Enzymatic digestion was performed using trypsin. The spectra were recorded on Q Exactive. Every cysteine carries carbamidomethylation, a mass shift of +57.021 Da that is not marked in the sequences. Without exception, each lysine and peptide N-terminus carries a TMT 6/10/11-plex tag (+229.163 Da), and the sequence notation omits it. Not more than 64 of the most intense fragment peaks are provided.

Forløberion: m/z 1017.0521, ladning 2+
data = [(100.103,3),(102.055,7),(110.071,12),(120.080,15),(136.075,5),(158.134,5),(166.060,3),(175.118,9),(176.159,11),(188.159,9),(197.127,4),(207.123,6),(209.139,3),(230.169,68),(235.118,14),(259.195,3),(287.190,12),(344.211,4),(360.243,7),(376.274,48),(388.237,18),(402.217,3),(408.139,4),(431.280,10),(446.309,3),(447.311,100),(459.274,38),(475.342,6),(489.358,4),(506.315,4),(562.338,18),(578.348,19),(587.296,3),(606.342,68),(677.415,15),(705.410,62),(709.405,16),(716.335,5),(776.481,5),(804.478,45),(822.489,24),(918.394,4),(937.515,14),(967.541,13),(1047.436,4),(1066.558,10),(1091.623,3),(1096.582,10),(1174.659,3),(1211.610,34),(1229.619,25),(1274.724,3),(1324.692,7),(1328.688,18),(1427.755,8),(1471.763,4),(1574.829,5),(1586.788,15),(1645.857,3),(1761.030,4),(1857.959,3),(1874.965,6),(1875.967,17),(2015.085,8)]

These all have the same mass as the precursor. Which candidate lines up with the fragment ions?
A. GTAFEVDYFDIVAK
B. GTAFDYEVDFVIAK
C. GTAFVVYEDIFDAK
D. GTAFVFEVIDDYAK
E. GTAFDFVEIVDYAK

The answer is C, GTAFVVYEDIFDAK. Count the b and y ions that match: 10 for A, 10 for B, 24 for C, 12 for D and 10 for E.

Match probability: 0.99
Matched peaks: immonium E = 102.06 | immonium F = 120.08 | immonium Y = 136.08 | whole tag = 230.17 | a1 = 259.20 | b1 = 287.19 | a2 = 360.24 | y1 = 376.27 | b2 = 388.24 | int YED = 408.14 | a3 = 431.28 | y2 = 447.31 | b3 = 459.27 | y3 = 562.34 | a4 = 578.35 | b4 = 606.34 | a5 = 677.42 | b5 = 705.41 | y4 = 709.41 | a6 = 776.48 | b6 = 804.48 | y5 = 822.49 | y6 = 937.52 | b7 = 967.54 | y7 = 1066.56 | b8 = 1096.58 | b9 = 1211.61 | y8 = 1229.62 | b10 = 1324.69 | y9 = 1328.69 | y10 = 1427.76 | b11 = 1471.76 | y11 = 1574.83 | b12 = 1586.79 | y12 = 1645.86